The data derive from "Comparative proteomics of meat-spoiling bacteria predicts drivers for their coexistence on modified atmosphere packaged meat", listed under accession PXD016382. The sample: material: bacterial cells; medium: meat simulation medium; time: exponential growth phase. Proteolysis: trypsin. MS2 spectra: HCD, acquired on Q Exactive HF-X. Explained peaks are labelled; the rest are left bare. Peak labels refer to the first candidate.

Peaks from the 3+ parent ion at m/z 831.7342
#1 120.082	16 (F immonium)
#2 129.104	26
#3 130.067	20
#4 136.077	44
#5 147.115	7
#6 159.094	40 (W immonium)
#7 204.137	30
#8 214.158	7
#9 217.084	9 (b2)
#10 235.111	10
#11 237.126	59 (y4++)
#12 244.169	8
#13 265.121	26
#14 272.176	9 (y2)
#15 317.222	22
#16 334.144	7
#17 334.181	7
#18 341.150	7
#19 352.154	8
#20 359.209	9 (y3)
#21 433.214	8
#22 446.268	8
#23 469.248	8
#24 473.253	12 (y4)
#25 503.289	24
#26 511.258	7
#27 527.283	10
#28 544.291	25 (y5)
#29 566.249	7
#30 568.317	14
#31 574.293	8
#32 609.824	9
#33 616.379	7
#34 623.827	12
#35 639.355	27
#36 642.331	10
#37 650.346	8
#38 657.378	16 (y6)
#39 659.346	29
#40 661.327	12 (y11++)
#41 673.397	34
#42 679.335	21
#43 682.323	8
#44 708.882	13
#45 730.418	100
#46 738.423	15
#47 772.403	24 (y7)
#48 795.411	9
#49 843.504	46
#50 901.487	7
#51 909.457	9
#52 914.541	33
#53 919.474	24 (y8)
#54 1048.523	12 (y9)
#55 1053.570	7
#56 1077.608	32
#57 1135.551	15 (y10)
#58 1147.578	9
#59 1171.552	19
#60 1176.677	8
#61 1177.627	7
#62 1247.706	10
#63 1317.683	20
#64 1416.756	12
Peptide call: TDDHTILNFDWSEFDIANSPR
Conf.: 0.90
Alternative assignments: n/a
Chemical formula: C110H157N29O38 | Precursor error: +22.6 ppm | Matched intensity: 25% | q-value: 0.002 | Species: Leuconostoc gelidum | Peptide ends: one end was not made by the enzyme